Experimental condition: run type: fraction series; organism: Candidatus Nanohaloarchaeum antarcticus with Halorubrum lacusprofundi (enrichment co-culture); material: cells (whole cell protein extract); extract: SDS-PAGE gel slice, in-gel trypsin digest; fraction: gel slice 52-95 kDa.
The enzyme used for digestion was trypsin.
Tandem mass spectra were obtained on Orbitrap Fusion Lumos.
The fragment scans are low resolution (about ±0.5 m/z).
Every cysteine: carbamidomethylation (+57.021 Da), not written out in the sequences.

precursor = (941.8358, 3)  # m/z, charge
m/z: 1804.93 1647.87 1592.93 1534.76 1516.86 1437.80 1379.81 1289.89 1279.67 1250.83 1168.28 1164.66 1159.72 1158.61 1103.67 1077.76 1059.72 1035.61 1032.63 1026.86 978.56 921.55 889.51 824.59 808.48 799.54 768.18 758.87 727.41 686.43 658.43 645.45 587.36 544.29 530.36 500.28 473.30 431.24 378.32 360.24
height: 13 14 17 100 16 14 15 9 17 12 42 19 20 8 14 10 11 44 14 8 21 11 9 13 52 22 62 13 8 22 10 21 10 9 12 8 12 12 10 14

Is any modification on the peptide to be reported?
Negative.

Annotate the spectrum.
431.24 y4; 544.29 y5 +L; 645.45 y6 +T; 808.48 y7 +Y; 921.55 y8 +I; 978.56 y9 +G; 1035.61 y10 +G; 1164.66 y11 +E; 1279.67 y12 +D; 1437.80 y14 +GT; 1534.76 y15 +P; 768.18 y15 2+; 1647.87 y16 +L; 824.59 y16 2+; 378.32 b3 +IYT; 1077.76 b10; 758.87 y15-H2O 2+; 360.24 b3-H2O; 473.30 b4-H2O; 889.51 b8-H2O; 1059.72 b10-H2O; 1159.72 b11-NH3; 1289.89 b12 or b25 2+

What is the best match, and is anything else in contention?
IYTIPVYGLGVLPGTDEGGIYTLNAAR, 99%

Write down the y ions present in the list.
y4, y5, y6, y7, y8, y9, y10, y11, y12, y14, y15 and y16.

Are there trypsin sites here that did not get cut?
None.